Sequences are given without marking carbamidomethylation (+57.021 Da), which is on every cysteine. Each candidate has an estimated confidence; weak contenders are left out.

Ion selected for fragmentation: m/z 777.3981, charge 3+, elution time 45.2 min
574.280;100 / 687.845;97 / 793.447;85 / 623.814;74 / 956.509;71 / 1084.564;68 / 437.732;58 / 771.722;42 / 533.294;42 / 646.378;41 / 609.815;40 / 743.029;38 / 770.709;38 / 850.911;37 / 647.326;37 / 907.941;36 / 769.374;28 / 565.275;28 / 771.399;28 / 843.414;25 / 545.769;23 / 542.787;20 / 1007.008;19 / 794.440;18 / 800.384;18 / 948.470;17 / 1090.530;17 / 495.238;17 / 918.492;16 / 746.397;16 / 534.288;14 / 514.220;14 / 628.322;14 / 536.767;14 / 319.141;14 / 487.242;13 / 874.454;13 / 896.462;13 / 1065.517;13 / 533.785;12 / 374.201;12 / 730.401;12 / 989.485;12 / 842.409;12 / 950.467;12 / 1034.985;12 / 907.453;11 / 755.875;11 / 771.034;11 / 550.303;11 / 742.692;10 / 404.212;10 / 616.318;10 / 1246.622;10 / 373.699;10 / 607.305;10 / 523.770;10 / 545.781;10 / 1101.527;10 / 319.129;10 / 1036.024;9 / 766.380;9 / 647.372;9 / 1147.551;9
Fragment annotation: 373.699 is b6++, 437.732 is b7++, 495.238 is b8++, 533.294 is y5, 533.785 is y9-H2O++, 534.288 is y9-H2O++ 13C, 536.767 is b9-H2O++, 542.787 is y9++, 545.769 is b9++, 565.275 is b10-H2O++, 574.280 is b10++, 623.814 is b11++, 646.378 is y6, 647.326 is b5, 687.845 is b12++, 746.397 is b6, 769.374 is b13++, 771.399 is p-H2O+++, 771.722 is p-NH3+++, 793.447 is y7, 874.454 is b7, 956.509 is y8, 989.485 is b8, 1084.564 is y9, 1090.530 is b9, 1147.551 is b10, 1246.622 is b11
Peptide call: [-17.0265]-QRLHEVQDTGVQYFITTSPK
Confidence in the match: 99%
Modified residues: cyclisation to pyroglutamate on the N-terminus
Theoretical neutral mass: 2329.1703 Da
Precursor mass error: +0.9 ppm
Intensity explained: 62%
Cleavages seen: 11 of 19
Protein: Dihydromethanophenazine:CoB--CoM heterodisulfide reductase subunit D (NEF87_000687, A0ABY6HLL8)
Organism: Candidatus Lokiarchaeum
Measured neutral mass: 2329.172 Da
Residues whose order the peaks leave open: Q1-E5, T16-K20

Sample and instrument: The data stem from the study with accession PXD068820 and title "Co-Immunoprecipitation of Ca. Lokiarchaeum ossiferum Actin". The sample was sourced from Candidatus Lokiarchaeum ossiferum. Conditions of this sample: material: formaldehyde-crosslinked cell lysate; treatment: IgG beads (control); extract: immunoprecipitation, on-bead digest. Proteolysis: trypsin. The instrument was timsTOF HT.